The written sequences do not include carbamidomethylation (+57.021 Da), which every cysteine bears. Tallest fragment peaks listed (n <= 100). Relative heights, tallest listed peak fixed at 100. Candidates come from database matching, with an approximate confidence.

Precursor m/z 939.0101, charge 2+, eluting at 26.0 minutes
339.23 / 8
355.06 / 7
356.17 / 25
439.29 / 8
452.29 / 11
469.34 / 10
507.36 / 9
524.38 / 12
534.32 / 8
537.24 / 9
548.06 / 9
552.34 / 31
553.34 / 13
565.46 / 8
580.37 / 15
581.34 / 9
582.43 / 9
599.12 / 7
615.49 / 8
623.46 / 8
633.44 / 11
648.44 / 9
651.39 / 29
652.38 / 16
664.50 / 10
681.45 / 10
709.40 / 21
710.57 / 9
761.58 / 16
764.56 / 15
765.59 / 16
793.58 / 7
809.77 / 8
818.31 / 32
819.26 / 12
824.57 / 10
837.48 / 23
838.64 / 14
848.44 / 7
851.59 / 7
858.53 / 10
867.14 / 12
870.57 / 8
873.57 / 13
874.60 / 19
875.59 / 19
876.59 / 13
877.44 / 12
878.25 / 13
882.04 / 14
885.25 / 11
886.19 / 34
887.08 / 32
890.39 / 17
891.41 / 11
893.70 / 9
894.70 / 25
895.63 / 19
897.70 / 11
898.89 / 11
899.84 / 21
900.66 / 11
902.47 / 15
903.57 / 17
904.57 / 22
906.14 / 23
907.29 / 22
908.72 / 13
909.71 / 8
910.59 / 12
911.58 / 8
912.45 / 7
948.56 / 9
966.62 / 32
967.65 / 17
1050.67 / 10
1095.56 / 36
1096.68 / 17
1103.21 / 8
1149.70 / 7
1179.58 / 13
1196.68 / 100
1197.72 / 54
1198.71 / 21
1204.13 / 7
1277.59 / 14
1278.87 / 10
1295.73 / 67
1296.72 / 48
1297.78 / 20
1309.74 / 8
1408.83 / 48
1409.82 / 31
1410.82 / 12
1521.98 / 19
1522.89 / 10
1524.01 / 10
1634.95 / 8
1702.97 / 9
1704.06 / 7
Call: NQLLLVTEEKENYKR
Assignment confidence: confident
Theoretical neutral mass: 1876.0054 Da
Error: +0.1 ppm
Protein: MORC family CW-type zinc finger protein 3 (MORC3, Q14149)
Protein's organism: Homo sapiens
Neutral mass: 1876.006 Da
Residues the ladder does not order: N12-K14
Assignments: 1196.68 -> y9 | 1295.73 -> y10 | 1197.72 -> y9 isotope | 1296.72 -> y10 isotope | 1408.83 -> y11 | 1095.56 -> y8 | 818.31 -> y13++ | 966.62 -> y7 | 1409.82 -> y11 isotope | 356.17 -> b3 | 837.48 -> y6 | 709.40 -> y5 | 1521.98 -> y12 | 967.65 -> y7 isotope | 1096.68 -> y8 isotope | 761.58 -> y12++ | 765.59 -> b7-NH3 | 580.37 -> y4 | 764.56 -> b7-H2O | 838.64 -> y6 isotope | 882.04 -> y14++ | 452.29 -> b4-NH3 | 1522.89 -> y12 isotope | 469.34 -> b4 | 664.50 -> b6-NH3 | 681.45 -> b6 | 948.56 -> y7-H2O | 1702.97 -> b14 | 582.43 -> b5 | 648.44 -> y10++ | 710.57 -> y5 isotope | 565.46 -> b5-NH3 | 339.23 -> b3-NH3 | 1634.95 -> y13 | 911.58 -> b8 | 1704.06 -> b14 isotope | 599.12 -> y9++

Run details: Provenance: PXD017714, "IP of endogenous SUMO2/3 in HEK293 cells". Biological source: Homo sapiens. Protein cleavage by trypsin. Instrument and fragmentation method: LTQ Orbitrap Elite, CID. Fragments were measured at unit resolution, so match them within 0.5 m/z.